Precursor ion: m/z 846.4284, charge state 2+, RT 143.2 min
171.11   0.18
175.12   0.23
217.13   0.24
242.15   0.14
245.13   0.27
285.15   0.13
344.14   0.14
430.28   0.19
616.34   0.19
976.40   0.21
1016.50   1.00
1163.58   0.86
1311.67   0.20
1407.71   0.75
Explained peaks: {"y1": 175.12, "y4": 430.28, "y6": 616.34, "y10": 1016.50, "y11": 1163.58, "y13": 1407.71, "b2": 171.11, "b3": 285.15, "int PF-CO": 217.13, "int PF": 245.13}
Proposed sequence: GINPFFTNNAGEAALR (90%)
Mods: none
Molecular formula: C75H114N22O23
Precursor mass error: -0.3 ppm
Intensity explained: 86%
Cleavages seen: 7 of 15
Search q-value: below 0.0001
Protein match: Porin domain-containing protein (PA1974, Q9I2D1)
Residues: 295-310
Taxon: Pseudomonas aeruginosa
Measured neutral mass: 1690.842 Da

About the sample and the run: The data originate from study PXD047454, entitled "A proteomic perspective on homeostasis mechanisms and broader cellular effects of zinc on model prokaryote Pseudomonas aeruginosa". Taxonomy: Pseudomonas aeruginosa PAO1. Experimental condition: material: cells; medium: M9 minimal medium; time: 16 h (mid-log phase). The protein sample was treated with trypsin for digestion. Which instrument? Q Exactive.